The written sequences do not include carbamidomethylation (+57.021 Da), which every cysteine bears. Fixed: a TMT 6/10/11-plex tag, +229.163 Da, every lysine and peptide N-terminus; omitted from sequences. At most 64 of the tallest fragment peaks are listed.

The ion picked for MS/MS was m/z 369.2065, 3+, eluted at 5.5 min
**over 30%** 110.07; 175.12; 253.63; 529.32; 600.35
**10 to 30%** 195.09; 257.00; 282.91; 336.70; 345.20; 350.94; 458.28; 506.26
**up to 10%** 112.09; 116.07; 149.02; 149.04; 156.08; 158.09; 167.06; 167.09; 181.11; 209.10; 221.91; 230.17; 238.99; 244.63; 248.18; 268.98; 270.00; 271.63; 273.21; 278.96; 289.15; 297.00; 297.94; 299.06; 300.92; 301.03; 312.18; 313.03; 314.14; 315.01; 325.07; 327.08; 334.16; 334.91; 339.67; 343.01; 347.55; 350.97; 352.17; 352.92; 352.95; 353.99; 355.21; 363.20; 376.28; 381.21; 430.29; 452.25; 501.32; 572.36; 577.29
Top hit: DLAAHGHR (0.95)
PTMs: only the fixed ones
Monoisotopic mass: 1104.5991 Da
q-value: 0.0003
Residues the ladder does not order: H5-G6
Peaks accounted for: 110.07 (imm(H)), 112.09 (imm(R-17)), 158.09 (y1-17), 167.09 (internal HG-28), 175.12 (y1), 181.11 (internal AH-28), 195.09 (internal HG), 209.10 (internal AH), 230.17 (cleaved tag), 253.63 (y4^2), 289.15 (y5^2), 312.18 (y2), 345.20 (b1), 352.17 (y3-17), 363.20 (precursor-18^3), 381.21 (y7^2), 430.29 (a2), 458.28 (b2), 501.32 (a3), 506.26 (y4), 529.32 (b3), 572.36 (a4), 577.29 (y5), 600.35 (b4)

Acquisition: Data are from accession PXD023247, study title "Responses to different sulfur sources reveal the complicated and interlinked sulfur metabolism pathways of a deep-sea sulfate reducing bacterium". Species sampled: Oceanidesulfovibrio marinus. Conditions of this sample: run type: fraction series; strain: CS1; material: cells. Digestion enzyme: trypsin. How were the spectra acquired? On Q Exactive Plus, using HCD.